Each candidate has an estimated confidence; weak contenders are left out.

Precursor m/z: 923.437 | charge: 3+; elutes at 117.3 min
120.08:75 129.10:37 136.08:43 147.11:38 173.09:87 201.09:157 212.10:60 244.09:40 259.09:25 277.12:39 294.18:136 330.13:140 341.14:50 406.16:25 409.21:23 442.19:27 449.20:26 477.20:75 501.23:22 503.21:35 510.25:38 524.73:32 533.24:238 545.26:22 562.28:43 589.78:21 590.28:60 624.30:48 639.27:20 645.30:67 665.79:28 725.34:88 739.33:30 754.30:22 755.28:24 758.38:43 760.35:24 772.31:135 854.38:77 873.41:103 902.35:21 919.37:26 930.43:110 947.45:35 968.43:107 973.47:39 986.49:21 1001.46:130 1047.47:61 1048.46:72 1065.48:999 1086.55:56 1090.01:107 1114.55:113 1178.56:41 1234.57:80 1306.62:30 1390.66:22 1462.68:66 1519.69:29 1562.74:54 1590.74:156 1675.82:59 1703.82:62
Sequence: AEEFLPERFDIDGAIPNETNTDFK (secure, 99%)
Elemental formula: C123H182N30O43
Calculated mass: 2767.2977 Da
Explained intensity: 78%
Cleavages seen: 17 of 23
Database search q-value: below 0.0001
Neutral mass: 2767.289 Da
Fragment assignments:
120.08,imm(F)
129.10,y1-H2O
147.11,y1
173.09,a2
201.09,b2
212.10,int. PN
244.09,int. NE
259.09,int. EE
277.12,int. EF
294.18,y2
330.13,b3
341.14,int. PNE
406.16,int. EEF
409.21,y3
442.19,int. PNET
449.20,a4
477.20,b4
510.25,y4
524.73,y9-NH3++
533.24,y9++
562.28,a5
589.78,y10++
590.28,b5
624.30,y5
645.30,y12-NH3++
725.34,y6
758.38,int. PERFDI
760.35,b13++
854.38,y7
968.43,y8
1047.47,y9-H2O
1048.46,y9-NH3
1065.48,y9
1090.01,y19++
1178.56,y10
1234.57,b10
1306.62,y12
1462.68,b12
1519.69,b13
1562.74,a14
1590.74,b14
1675.82,a15
1703.82,b15

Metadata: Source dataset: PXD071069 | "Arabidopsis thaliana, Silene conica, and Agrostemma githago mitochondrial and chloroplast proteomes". The study asks how loss of mitochondrial tRNA and ribosomal protein genes has reshaped the mitochondrial translation machinery, by comparing proteomes of purified mitochondria, purified chloroplasts and total leaf tissue across flowering plants with different mitochondrial gene content. Two biological replicates were taken per species and sample type. This subset holds the Arabidopsis thaliana purified chloroplast replicates. Conditions of this sample: organism: Arabidopsis thaliana; strain: Col-0; material: purified chloroplasts from rosette leaves; time: about 9 weeks after sowing; medium: potting mix, short day (10 h light); extract: PreOmics iST lysis, S-trap tryptic digest. Proteolysis: trypsin. For these measurements the instrument was Q Exactive HF and fragmentation was done by HCD.